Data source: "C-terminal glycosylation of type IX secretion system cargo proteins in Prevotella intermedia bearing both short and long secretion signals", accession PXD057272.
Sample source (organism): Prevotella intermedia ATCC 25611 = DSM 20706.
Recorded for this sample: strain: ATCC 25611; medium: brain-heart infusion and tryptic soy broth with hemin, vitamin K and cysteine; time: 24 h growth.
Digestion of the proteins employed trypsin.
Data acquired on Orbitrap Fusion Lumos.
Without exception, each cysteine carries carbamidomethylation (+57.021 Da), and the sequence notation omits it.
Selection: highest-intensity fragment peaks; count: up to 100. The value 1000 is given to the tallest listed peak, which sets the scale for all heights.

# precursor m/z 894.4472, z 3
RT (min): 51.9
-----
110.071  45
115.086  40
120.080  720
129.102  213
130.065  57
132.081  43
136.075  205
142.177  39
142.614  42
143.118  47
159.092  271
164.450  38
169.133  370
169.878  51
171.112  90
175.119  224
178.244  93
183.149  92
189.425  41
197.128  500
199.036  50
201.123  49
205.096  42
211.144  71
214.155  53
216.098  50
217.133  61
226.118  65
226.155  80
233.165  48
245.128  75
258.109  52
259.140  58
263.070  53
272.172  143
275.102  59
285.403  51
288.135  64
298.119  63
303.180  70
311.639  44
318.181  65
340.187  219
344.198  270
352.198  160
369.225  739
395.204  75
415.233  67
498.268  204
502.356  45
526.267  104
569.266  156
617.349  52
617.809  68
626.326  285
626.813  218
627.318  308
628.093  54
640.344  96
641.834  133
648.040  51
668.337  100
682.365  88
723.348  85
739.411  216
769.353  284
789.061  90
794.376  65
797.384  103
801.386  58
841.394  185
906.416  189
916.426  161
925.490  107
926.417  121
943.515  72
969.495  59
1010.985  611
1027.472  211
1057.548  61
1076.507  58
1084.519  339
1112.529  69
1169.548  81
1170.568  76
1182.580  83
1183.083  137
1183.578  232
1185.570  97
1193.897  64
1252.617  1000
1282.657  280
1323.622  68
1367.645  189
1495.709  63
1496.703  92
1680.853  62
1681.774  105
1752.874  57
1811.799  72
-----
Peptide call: LGFPVFPLEWQDPKTEEVSSGYR - 0.99
Mods: none
Precursor mass error: +0.9 ppm
Matched intensity: 50%
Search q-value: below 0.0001
From protein: Glutamate--tRNA ligase (gltX, A0A2A6EF76)
Location: 269-291
Stretches of unproven order: L1-G2, P7-E9, P13-K14, G21-Y22
Peak assignments:
m/z 120.080: F immonium
m/z 136.075: Y immonium
m/z 143.118: a2
m/z 159.092: W immonium
m/z 171.112: b2
m/z 175.119: y1
m/z 318.181: b3
m/z 340.187: internal PLE
m/z 344.198: internal FPV
m/z 395.204: y3
m/z 415.233: b4
m/z 526.267: internal PLEW
m/z 569.266: y5
m/z 617.809: y11-H2O++
m/z 626.813: y11++
m/z 627.318: y11++ 13C
m/z 668.337: y6
m/z 769.353: internal PLEWQD
m/z 797.384: y7
m/z 841.394: y14++
m/z 926.417: y8
m/z 1010.985: y17++
m/z 1027.472: y9
m/z 1084.519: y18++
m/z 1182.580: y20++
m/z 1183.083: y20++ 13C
m/z 1183.578: y20++ 13C2
m/z 1252.617: y11
m/z 1367.645: y12
m/z 1495.709: y13
m/z 1496.703: y13 13C
m/z 1681.774: y14